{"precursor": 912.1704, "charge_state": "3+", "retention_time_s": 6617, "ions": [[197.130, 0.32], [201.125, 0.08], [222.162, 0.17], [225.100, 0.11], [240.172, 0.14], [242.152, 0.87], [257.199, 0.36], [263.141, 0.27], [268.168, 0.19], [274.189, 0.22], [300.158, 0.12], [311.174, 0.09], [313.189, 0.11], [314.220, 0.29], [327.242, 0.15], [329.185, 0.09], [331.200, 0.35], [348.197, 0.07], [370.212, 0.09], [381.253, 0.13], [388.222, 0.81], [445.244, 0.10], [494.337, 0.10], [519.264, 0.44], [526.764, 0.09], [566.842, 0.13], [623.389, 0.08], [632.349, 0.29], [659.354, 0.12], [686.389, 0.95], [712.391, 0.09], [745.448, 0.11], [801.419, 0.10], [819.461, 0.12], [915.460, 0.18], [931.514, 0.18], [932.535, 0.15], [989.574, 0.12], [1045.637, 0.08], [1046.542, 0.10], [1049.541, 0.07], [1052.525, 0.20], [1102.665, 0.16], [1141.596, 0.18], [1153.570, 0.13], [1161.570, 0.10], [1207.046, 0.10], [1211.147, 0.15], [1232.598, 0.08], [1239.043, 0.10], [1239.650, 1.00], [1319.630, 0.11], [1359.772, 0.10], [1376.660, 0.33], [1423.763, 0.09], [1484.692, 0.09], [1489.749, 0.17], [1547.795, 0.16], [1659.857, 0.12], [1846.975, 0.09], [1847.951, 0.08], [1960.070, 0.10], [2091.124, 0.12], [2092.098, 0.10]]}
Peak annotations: y(3) 331.20, y(4) 388.22, y(5) 519.26, y(6) 632.35, y(8) 931.51, y(9) 1046.54, y(10) 1161.57, y(11) 1232.60, y(12) 1319.63, y(13) 1376.66, y(14) 1489.75, y(16) 1659.86, y(19) 2+ 1049.54, y(21) 2+ 1141.60, y(23) 2+ 1239.65, b(2) 257.20, b(10) 2+ 566.84, b(11) 2+ 623.39, y(3)-H2O 313.19, y(4)-H2O 370.21, b(2)-NH3 240.17, int. PV 197.13, int. PVA 268.17, int. LGSA 329.19, int. PVAL 381.25, int. PVALL 494.34
Top hit: KKPVALLMH(+57.02)GLLGSADDWLLMGPSK
P(correct): 0.60
Runners-up: KKPVALLM(+57.02)HGLLGSADDWLLMGPSK (prob. 0.15)

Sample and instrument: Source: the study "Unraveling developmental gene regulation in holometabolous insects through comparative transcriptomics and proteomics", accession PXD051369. The biological source of the sample is Bombyx mori. The sample: material: whole animal; time: egg, freshly laid (white); stage: egg. Protease used: trypsin. Recorded with HCD fragmentation (instrument: Orbitrap Exploris 480).